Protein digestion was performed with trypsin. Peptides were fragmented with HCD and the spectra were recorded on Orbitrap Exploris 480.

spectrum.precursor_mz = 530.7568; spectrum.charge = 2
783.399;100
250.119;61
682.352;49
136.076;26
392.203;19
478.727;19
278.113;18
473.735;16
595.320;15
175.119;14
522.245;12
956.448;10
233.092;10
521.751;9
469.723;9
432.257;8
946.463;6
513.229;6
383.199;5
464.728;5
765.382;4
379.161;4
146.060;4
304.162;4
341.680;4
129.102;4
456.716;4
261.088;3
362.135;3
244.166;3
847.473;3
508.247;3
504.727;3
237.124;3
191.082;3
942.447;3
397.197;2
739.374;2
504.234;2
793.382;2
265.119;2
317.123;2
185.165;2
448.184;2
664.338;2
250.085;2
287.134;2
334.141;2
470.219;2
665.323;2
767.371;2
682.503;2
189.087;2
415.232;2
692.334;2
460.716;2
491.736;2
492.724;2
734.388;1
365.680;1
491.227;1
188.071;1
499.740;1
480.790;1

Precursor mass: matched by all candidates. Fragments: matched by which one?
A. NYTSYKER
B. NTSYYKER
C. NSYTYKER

Option A, NYTSYKER. Matches (b and y ions) = 12 for A, 6 for B and 6 for C.

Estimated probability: 0.99
Annotation: 136.08: imm. Y, 175.12: y1, 189.09: int(TS), 237.12: int(YT-CO), 250.12: a2, 261.09: b2-NH3, 265.12: int(YT), 278.11: b2, 287.13: y2-NH3, 304.16: y2, 341.68: y5++, 362.14: b3-NH3, 379.16: b3, 383.20: y6-H2O++, 392.20: y6++, 415.23: y3-NH3, 432.26: y3, 448.18: b4-H2O, 464.73: y7-H2O++, 473.74: y7++, 521.75: parent-H2O++, 522.25: parent-NH3++, 595.32: y4, 664.34: y5-H2O, 665.32: y5-NH3, 682.35: y5, 765.38: y6-H2O, 783.40: y6, 946.46: y7